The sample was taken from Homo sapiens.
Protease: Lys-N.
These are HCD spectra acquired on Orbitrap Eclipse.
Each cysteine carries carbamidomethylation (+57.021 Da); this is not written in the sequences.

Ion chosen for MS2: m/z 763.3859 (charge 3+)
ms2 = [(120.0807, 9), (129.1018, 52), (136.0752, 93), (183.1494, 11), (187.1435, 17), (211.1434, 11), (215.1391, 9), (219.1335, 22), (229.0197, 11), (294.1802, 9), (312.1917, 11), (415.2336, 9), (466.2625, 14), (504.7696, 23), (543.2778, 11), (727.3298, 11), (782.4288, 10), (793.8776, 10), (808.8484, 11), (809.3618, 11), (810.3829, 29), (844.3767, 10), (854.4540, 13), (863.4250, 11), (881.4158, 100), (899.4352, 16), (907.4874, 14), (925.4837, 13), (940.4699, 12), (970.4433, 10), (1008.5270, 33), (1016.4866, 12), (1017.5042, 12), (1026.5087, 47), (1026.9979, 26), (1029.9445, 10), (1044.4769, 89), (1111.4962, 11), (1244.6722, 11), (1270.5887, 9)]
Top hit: KTFTCTAAYPESKTPLTATLS (confidence 0.90)
Mods: only the fixed ones | Formula: C101H162N24O34S | Calculated mass: 2287.1406 Da | Precursor error: -2.1 ppm | Bond coverage: 5 of 20 | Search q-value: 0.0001 | Order not fixed by the main ion series: K1-A7, P10-T14, P15-T19, L20-S21
Marked peaks:
120.0807  immonium F
136.0752  immonium Y
183.1494  internal PL-28
187.1435  internal LT-28
211.1434  internal PL
215.1391  internal LT
219.1335  y2
294.1802  internal TPL-18
312.1917  internal TPL
543.2778  internal PESKT
793.8776  b14(2+)
810.3829  b7
881.4158  b8
940.4699  b17-18(2+)
1016.4866  a9
1026.5087  b19-18(2+)
1026.9979  b19-17(2+)
1044.4769  b9
1244.6722  y12